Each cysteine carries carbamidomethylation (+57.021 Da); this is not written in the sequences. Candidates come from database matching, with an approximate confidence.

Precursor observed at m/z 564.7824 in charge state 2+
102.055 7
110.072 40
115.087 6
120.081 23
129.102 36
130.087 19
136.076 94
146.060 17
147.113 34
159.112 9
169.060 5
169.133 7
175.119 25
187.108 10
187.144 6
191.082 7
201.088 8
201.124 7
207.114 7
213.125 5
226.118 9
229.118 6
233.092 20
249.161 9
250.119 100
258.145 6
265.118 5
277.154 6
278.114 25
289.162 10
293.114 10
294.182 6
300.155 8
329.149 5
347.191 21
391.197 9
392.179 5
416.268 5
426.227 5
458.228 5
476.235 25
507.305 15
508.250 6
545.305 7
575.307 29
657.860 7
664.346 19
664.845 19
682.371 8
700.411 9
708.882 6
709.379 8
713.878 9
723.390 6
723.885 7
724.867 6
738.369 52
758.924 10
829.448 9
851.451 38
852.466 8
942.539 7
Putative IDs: {"NYIYVEAEK": "99%"}
Calculated mass: 1127.5499 Da; Share of listed intensity explained: 58%; Bonds covered: 6 of 8; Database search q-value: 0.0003; Order not shown by the fragments: N1-Y2, A7-E8
What each peak is:
250.119 → a2
136.076 → imm. Y
738.369 → y6
851.451 → y7
129.102 → y1-H2O
147.113 → y1
575.307 → y5
278.114 → b2
476.235 → y4
347.191 → y3
130.087 → y1-NH3
391.197 → b3
249.161 → int YI-CO
300.155 → int VEA
201.088 → int EA
201.124 → int VE-CO
102.055 → imm. E
229.118 → int VE
277.154 → int YI
258.145 → y2-H2O
458.228 → y4-H2O
426.227 → y7^2
392.179 → int YVE

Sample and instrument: Proteolysis: trypsin. Note that the instrument was Q Exactive.